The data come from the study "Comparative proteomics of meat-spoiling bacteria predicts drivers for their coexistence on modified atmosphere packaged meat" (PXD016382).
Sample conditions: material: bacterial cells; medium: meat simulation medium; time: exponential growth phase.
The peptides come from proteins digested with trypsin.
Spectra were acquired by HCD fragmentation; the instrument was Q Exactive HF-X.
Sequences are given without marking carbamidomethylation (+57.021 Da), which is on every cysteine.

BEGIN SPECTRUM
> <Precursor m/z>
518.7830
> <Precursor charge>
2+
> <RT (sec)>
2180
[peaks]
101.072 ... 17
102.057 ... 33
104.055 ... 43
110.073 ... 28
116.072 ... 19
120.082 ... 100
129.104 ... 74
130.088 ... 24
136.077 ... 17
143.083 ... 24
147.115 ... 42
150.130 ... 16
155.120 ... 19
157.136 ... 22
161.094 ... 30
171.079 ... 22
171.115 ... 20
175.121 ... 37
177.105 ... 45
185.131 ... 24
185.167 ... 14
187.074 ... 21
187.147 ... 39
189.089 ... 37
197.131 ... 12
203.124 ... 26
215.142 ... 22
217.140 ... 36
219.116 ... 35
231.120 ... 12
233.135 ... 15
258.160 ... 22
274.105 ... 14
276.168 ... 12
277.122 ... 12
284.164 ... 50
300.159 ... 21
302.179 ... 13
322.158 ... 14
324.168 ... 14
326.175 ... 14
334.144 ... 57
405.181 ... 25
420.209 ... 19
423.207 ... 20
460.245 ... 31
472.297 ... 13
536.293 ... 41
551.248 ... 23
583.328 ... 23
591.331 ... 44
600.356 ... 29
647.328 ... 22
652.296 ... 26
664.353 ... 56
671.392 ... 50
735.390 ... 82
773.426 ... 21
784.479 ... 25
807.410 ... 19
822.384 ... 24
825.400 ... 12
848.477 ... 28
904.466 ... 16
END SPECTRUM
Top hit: STLAQLM(ox)TR
Confidence in the match: 0.99
PTMs: oxidation on M7; Monoisotopic mass: 1035.5383 Da; Cleavages seen: 7 of 8; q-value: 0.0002; Protein match: ABC transporter ATP-binding protein/permease (MX635_11705, A0AAW8RHD1); Protein positions: 371-379; Order taken from the database: S1-T2
Interpreted peaks: 101.072 is imm. Q, 104.055 is imm. M, 161.094 is a2, 171.079 is b2-H2O, 175.121 is y1, 189.089 is b2, 258.160 is y2-H2O, 276.168 is y2, 284.164 is b3-H2O, 302.179 is b3, 324.168 is y5-NH3 2+, 423.207 is y3, 472.297 is y4-CH4SO, 536.293 is y4, 600.356 is y5-CH4SO, 647.328 is y5-NH3, 664.353 is y5, 671.392 is y6-CH4SO, 735.390 is y6, 784.479 is y7-CH4SO, 848.477 is y7